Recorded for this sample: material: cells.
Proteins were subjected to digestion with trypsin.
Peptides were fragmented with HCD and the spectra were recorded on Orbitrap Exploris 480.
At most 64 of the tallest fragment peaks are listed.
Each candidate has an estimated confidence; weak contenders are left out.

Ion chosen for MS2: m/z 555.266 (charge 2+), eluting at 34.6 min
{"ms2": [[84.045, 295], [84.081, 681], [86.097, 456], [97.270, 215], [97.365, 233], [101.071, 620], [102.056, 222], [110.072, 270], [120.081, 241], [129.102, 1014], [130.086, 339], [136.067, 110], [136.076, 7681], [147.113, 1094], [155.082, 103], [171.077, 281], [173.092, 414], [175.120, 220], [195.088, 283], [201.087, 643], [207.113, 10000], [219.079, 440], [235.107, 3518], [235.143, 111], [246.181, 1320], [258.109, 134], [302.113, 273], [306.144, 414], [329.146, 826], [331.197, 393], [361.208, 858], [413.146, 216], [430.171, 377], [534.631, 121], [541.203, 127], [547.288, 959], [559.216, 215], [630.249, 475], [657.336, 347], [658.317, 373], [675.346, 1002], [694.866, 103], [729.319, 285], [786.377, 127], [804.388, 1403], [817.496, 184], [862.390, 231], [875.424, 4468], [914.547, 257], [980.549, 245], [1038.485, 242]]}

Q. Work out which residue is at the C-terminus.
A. K, that is, lysine.

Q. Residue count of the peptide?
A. Number of residues: 9.

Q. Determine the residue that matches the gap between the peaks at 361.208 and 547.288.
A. The residue matching the gap of 186.080 is tryptophan (W), residue mass 186.079.

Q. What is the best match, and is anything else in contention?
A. AYAEQWDVK
Conf.: 0.99

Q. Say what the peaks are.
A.
m/z 207.113: a2
m/z 136.076: Imm-Y
m/z 875.424: y7
m/z 235.107: b2
m/z 804.388: y6
m/z 246.181: y2
m/z 147.113: y1
m/z 129.102: y1-H2O
m/z 675.346: y5
m/z 547.288: y4
m/z 361.208: y3
m/z 329.146: AEQ internal
m/z 84.081: Imm-K-NH3
m/z 201.087: AE internal
m/z 101.071: Imm-Q
m/z 173.092: AE-CO internal
m/z 306.144: b3
m/z 430.171: QWD internal
m/z 658.317: y5-NH3
m/z 657.336: y5-H2O
m/z 130.086: y1-NH3
m/z 84.045: Imm-E-H2O
m/z 302.113: WD internal
m/z 1038.485: y8
m/z 102.056: Imm-E
m/z 559.216: EQWD internal
m/z 258.109: EQ internal
m/z 786.377: y6-H2O

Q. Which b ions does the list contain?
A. b2 and b3.

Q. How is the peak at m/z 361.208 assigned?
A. m/z 361.208 corresponds to y3, i.e. the last 3 residues (DVK), charge 1+.

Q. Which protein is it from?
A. Protein translocase subunit SecA (secA, A1B592), residues 691 to 699.

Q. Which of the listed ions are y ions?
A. y1, y2, y3, y4, y5, y6, y7 and y8.